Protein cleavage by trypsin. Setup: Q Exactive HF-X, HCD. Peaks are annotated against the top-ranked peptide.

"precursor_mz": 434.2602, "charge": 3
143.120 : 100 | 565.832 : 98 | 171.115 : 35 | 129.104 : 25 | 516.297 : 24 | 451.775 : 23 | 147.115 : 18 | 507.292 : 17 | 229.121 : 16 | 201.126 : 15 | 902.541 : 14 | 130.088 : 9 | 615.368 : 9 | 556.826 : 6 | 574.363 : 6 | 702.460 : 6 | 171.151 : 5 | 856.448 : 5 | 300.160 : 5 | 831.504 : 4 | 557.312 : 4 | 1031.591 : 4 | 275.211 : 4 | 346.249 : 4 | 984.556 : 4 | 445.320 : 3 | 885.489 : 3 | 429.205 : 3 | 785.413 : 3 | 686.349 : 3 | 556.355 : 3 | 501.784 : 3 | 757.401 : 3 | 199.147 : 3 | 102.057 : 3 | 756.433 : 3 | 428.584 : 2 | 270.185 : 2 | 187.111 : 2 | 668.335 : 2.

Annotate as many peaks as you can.
y1 +K = 147.115, y2 +K = 275.211, y3 +A = 346.249, y4 +V = 445.320, y5 +E = 574.363, y6 +K = 702.460, y7 +E = 831.504, y8 +A = 902.541, y8²⁺ = 451.775, y9 +E = 1031.591, y9²⁺ = 516.297, y10²⁺ +V = 565.832, y11²⁺ +V = 615.368, b2 +AV = 171.115, b3 +V = 270.185, b8 = 856.448, y1-H2O = 129.104, y1-NH3 = 130.088, y5-H2O = 556.355, y9-H2O²⁺ = 507.292, y10-H2O²⁺ = 556.826, a2 = 143.120, prec-NH3³⁺ = 428.584, internal VV-CO = 171.151, internal VV = 199.147, internal VE-CO = 201.126, internal VE = 229.121, internal VEA = 300.160, internal VEAE = 429.205, imm. E = 102.057

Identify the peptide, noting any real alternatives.
AVVEAEKEVAKK
Estimated confidence: 99%

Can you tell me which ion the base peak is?
The identity of the m/z 143.120 peak is a2: the first 2 residues (AV), charge 1+, minus CO.

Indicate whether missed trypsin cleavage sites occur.
The sequence shows 2: after K7 and K11.

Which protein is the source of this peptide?
30S ribosomal protein S1 (rpsA, A0AAW8R894, Carnobacterium divergens), residues 186 to 197; number of other genes with the same peptide: 2.